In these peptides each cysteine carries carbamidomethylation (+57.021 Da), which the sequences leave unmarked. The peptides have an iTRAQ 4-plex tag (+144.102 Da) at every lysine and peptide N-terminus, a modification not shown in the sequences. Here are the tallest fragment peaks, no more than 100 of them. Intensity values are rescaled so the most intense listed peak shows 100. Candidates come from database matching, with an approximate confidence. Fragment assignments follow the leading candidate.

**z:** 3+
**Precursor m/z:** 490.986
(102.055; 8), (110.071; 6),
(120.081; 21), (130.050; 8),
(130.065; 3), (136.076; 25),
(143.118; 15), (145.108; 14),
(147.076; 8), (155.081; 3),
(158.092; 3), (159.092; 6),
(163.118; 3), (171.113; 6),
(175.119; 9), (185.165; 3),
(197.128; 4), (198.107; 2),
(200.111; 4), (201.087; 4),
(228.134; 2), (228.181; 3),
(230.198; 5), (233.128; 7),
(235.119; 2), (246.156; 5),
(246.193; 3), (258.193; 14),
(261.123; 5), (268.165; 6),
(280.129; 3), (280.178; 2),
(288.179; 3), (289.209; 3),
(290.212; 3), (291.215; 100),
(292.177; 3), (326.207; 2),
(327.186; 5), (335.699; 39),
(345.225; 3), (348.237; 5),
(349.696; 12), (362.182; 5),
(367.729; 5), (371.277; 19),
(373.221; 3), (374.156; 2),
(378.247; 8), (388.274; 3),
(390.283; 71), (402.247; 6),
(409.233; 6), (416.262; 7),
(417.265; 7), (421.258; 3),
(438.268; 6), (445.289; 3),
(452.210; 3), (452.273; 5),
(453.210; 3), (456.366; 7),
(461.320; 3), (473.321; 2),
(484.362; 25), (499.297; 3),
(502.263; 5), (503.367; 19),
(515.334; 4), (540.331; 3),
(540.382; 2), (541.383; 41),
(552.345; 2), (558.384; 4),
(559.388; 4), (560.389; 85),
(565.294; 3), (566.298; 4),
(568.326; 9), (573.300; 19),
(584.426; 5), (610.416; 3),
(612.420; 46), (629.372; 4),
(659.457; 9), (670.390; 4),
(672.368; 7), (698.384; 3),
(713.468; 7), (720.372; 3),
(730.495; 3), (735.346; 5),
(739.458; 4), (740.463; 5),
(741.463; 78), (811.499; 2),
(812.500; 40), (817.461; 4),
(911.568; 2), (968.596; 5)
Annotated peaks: y1 at 291.215; y2 at 390.283; y3 at 503.367; y4 at 560.389; y5 at 659.457; y6 at 730.495; b1 at 258.193; b2 at 371.277; b3 at 484.362; b4 at 541.383; b5 at 612.420; b6 at 741.463; b7 at 812.500; b8 at 911.568; b9 at 968.596; y6-NH3 at 713.468; a1 at 230.198; a3 at 456.366; a5 at 584.426; int. LG-CO at 143.118; int. LG at 171.113; int. AE at 201.087; int. AVG at 228.134; E immonium at 102.055; cleaved tag at 145.108
Ranking:
  LLLGAEAVGLVK (confidence 0.99)
Modifications: only the fixed ones
Explained intensity: 60%
Precursor neutral mass: 1469.936 Da
Order taken from the database: none

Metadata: Sample from Mus musculus. Recorded for this sample: material: sperm; itraq mix: Cmtm4 knockout and wild type. Proteolytic enzyme: trypsin. Mass spectrometer: Q Exactive.